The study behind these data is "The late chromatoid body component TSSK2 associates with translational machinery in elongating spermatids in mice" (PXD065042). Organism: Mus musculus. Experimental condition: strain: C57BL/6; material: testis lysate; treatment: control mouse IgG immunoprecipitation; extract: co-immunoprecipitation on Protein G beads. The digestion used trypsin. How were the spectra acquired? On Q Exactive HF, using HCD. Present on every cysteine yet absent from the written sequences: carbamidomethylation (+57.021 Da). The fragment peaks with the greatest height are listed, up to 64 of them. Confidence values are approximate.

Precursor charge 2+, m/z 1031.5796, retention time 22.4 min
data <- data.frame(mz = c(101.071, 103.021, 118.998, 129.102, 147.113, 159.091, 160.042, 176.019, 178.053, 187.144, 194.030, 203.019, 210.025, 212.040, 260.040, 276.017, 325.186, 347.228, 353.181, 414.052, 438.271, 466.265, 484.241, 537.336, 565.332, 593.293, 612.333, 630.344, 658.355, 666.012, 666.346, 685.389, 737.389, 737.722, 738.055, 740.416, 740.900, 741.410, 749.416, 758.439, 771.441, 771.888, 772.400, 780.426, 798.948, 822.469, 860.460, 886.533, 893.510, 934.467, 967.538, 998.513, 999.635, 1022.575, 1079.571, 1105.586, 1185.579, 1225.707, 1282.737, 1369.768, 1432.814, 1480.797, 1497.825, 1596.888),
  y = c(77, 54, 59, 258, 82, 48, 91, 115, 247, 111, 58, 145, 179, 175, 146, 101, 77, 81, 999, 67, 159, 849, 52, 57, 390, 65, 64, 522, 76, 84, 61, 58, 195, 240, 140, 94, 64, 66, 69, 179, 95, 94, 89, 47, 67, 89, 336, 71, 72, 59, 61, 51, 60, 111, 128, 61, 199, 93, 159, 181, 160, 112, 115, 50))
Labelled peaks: [(353.181, "b3"), (466.265, "b4"), (630.344, "y6"), (565.332, "b5"), (129.102, "y1-H2O"), (1369.768, "y13"), (758.439, "y7"), (1432.814, "b13"), (1282.737, "y12"), (438.271, "a4"), (1497.825, "y14"), (1480.797, "y14-NH3"), (1022.575, "precursor-H2O²⁺"), (1225.707, "y11"), (147.113, "y1"), (347.228, "y3"), (325.186, "a3"), (101.071, "Imm-Q"), (886.533, "y8"), (749.416, "y14²⁺"), (798.948, "y15²⁺"), (741.410, "y7-NH3"), (740.900, "y14-NH3²⁺"), (612.333, "y6-H2O"), (685.389, "y13²⁺"), (537.336, "a5"), (484.241, "int PGETV"), (1596.888, "y15"), (780.426, "b7")]
Ranked matches: {"[Gln->pyro-Glu]-QIQLVQSGPELKKPGETVK": 0.99}
Modifications: cyclisation to pyroglutamate on the N-terminus
Calculated mass: 2061.1470 Da
Mass error: -1.1 ppm
Cleavages seen: 11 of 18
Measured neutral mass: 2061.145 Da
Order taken from the database: Q1-Q3, P9-L11, P14-E16, T17-V18